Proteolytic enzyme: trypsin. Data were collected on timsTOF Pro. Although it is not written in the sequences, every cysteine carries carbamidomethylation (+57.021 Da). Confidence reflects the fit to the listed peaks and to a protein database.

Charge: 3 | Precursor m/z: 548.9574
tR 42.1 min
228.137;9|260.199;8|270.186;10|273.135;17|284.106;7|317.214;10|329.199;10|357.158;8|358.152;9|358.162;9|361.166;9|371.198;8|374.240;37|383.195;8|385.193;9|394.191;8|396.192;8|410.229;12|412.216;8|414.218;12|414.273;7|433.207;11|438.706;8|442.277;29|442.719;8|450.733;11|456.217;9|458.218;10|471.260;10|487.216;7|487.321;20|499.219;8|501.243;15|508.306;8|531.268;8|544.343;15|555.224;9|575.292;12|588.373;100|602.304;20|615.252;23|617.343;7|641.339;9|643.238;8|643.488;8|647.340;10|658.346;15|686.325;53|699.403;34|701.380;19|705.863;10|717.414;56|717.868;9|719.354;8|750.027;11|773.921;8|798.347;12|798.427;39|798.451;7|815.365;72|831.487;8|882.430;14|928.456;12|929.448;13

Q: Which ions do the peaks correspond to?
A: y2 260.20; y3 317.21; y4 374.24; y5 487.32; y6 588.37; y7 717.41; y12++ 641.34; b4 501.24; b6 686.33; b7 815.37; b8 928.46; y7-H2O 699.40; y9-H2O++ 471.26; b7-NH3 798.35; b8-NH3++ 456.22; int YHG 358.15

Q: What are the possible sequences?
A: SLYHGQELETLGGLK
P(correct): 99%

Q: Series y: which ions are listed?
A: y2, y3, y4, y5, y6, y7 and y12.

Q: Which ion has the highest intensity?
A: m/z 588.373 is due to y6, that is, the last 6 residues (TLGGLK), charge 1+.

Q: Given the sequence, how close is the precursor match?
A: The calculated m/z equals 548.9579; accordingly, the error equals -0.9 ppm.

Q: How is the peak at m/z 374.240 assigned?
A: For m/z 374.240, the assignment is y4: the last 4 residues (GGLK), charge 1+.